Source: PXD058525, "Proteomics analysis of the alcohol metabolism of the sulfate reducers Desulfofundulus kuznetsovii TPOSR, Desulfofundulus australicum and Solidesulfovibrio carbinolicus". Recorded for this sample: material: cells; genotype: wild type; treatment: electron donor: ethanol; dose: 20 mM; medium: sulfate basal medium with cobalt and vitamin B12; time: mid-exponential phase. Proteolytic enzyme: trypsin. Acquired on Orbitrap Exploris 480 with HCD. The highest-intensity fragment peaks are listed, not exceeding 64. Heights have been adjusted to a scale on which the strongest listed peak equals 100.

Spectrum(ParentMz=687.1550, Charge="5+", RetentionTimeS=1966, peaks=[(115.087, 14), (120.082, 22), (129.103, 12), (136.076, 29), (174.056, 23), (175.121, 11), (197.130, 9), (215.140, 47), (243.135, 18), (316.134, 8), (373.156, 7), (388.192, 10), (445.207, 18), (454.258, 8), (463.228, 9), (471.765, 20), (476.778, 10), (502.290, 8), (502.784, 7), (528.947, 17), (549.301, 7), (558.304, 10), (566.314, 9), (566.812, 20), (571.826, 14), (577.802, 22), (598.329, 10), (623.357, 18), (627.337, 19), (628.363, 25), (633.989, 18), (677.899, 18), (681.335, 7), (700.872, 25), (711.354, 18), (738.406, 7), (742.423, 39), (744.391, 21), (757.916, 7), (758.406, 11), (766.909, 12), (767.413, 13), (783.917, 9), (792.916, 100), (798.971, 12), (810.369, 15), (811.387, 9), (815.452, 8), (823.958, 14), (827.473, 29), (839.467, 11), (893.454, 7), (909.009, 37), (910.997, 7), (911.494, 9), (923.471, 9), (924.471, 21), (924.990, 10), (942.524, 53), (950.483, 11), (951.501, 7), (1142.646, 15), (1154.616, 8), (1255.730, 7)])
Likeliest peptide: AKHQTPLLDQLETGPW(diox)PSFVSDIKQEAAHR - probable
PTMs: dioxidation on W16
Calculated mass: 3430.7270 Da
Mass error: +3.4 ppm
Intensity explained: 52%
Cleavages seen: 17 of 29
Source protein: Dissimilatory-type sulfite reductase subunit alpha (dsrA, A0A4P6I528)
Protein positions: 2-31
Order not fixed by the main ion series: A1-T5, P6-D9, E12-T13, S21-D22, Q25-E26, A27-H29
Peak labels: 175.121: y(1); 454.258: y(4); 711.354: y(6); 839.467: y(7); 476.778: y(8)++; 1154.616: y(10); 577.802: y(10)++; 627.337: y(11)++; 700.872: y(12)++; 744.391: y(13)++; 792.916: y(14)++; 528.947: y(14)+++; 950.483: y(16)++; 633.989: y(16)+++; 566.314: b(5); 502.784: b(9)++; 566.812: b(10)++; 623.357: b(11)++; 738.406: b(13)++; 766.909: b(14)++; 815.452: b(15)++; 924.471: b(16)++; 783.917: y(14)-H2O++; 893.454: y(15)-NH3++; 558.304: b(10)-NH3++; 757.916: b(14)-H2O++; 758.406: b(14)-NH3++; 215.140: internal-LE-CO; 243.135: internal-LE; 316.134: internal-PW(diox); 373.156: internal-GPW(diox); 120.082: F immonium; 767.413: b(14)++ 13C